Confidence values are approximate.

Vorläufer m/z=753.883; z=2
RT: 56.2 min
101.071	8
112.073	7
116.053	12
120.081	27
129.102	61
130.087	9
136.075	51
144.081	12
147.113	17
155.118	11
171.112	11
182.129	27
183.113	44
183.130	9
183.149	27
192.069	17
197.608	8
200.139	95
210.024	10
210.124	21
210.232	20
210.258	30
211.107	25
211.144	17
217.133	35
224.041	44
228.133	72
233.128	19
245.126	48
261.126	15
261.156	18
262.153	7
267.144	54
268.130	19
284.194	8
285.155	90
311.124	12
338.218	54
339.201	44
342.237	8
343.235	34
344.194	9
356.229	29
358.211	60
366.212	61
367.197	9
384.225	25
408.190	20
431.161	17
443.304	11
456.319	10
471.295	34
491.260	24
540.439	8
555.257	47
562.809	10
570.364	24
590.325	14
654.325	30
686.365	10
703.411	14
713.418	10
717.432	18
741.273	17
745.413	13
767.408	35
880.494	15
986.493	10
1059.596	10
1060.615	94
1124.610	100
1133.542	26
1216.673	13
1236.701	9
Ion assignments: 120.08 -> immonium F, 129.10 -> y1-H2O, 130.09 -> y1-NH3, 136.08 -> immonium Y, 147.11 -> y1, 233.13 -> a2, 261.13 -> b2, 343.24 -> y3, 456.32 -> y4, 686.37 -> y6, 986.49 -> y8, 1133.54 -> y9
Suggested sequence: YPIFNWDDLPVK [90%]
Modified residues: none
Intensity explained: 14%
Bond coverage: 7 of 11
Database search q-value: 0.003
Observed mass: 1505.751 Da
Likely co-fragmented peptide: QVGVPFIIVFM[Oxidation]NK/2 at m/z 754.42, with 228.13 -> b2, 261.16 -> y2, 285.16 -> b3, 384.23 -> b4, 408.19 -> y3, 555.26 -> y4, 654.33 -> y5, 767.41 -> y6, 880.49 -> y7, 1124.61 -> y9

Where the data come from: Enzyme used for proteolysis: trypsin. The mass spectrometer was Q Exactive HF.